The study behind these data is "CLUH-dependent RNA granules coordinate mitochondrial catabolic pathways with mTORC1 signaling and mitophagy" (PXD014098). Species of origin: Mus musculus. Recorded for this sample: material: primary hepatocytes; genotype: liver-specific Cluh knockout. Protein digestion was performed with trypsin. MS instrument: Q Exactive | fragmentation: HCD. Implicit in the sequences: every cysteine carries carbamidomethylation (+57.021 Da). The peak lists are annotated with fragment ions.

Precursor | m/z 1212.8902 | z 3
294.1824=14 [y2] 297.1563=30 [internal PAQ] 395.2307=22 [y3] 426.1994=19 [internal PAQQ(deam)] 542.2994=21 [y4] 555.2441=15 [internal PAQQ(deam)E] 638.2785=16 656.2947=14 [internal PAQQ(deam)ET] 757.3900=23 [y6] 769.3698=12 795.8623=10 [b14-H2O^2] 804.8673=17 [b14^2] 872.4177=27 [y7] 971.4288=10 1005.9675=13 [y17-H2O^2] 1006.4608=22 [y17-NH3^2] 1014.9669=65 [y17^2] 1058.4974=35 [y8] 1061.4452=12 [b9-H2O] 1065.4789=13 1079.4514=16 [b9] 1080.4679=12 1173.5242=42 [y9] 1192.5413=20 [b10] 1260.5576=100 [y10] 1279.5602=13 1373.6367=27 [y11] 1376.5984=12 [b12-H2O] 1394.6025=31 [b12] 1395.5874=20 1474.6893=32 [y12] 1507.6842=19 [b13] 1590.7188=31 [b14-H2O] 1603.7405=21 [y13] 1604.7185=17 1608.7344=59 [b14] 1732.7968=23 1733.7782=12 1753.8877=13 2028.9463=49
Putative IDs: {"EALKDEYDDLSDLTPAQQ(deam)ETLSDWDSQFTFK": 0.60, "EALKDEYDDLSDLTPAQ(deam)QETLSDWDSQFTFK": 0.30}
Positional isomers that this scan does not fully resolve.